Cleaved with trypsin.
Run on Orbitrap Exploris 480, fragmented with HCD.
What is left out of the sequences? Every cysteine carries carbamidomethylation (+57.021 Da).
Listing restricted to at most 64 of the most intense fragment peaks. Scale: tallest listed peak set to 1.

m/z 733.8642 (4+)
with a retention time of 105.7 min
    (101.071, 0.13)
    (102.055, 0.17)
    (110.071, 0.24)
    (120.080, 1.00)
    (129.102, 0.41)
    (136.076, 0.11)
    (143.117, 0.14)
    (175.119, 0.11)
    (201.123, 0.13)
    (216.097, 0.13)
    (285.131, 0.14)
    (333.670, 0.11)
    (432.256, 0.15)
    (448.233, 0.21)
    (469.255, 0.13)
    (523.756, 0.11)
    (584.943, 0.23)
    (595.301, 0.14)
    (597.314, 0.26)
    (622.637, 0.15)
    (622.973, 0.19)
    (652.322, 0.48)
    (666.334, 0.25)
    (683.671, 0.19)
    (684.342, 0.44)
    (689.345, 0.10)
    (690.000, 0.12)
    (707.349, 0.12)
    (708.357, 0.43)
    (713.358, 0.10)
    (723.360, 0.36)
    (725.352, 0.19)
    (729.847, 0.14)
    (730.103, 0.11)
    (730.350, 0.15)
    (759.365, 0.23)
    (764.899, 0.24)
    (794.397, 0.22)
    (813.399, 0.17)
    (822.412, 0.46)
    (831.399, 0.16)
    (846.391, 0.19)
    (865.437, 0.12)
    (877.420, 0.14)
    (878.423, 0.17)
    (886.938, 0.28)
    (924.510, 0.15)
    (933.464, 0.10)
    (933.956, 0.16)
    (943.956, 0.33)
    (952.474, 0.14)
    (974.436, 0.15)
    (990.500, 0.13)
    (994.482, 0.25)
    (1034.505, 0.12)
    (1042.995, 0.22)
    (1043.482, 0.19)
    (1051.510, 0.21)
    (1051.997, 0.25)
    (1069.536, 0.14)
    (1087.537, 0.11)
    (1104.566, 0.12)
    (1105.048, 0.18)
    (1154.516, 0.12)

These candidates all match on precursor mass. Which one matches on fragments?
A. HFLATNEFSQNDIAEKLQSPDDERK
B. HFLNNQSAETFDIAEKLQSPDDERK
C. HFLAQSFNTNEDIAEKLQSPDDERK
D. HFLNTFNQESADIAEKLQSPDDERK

Best fit: C
How many b and y ions match? 15 for A, 11 for B, 19 for C and 11 for D.

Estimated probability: 0.90
Peak annotations: 101.071 is immonium Q | 102.055 is immonium E | 110.071 is immonium H | 120.080 is immonium F | 129.102 is y1-H2O | 216.097 is int QS | 285.131 is b2 | 333.670 is b6-H2O(2+) | 432.256 is y3 | 469.255 is b4 | 523.756 is b9(2+) | 597.314 is b5 | 666.334 is b6-H2O | 684.342 is b6 | 708.357 is y12(2+) | 725.352 is b19(3+) | 759.365 is y6 | 764.899 is y13(2+) | 813.399 is b7-H2O | 822.412 is y14(2+) | 831.399 is b7 | 846.391 is y7 | 878.423 is y15-NH3(2+) | 886.938 is y15(2+) | 943.956 is y16(2+) | 974.436 is y8 | 994.482 is y17(2+) | 1042.995 is y18-NH3(2+) | 1051.510 is y18(2+) | 1069.536 is y9-H2O | 1087.537 is y9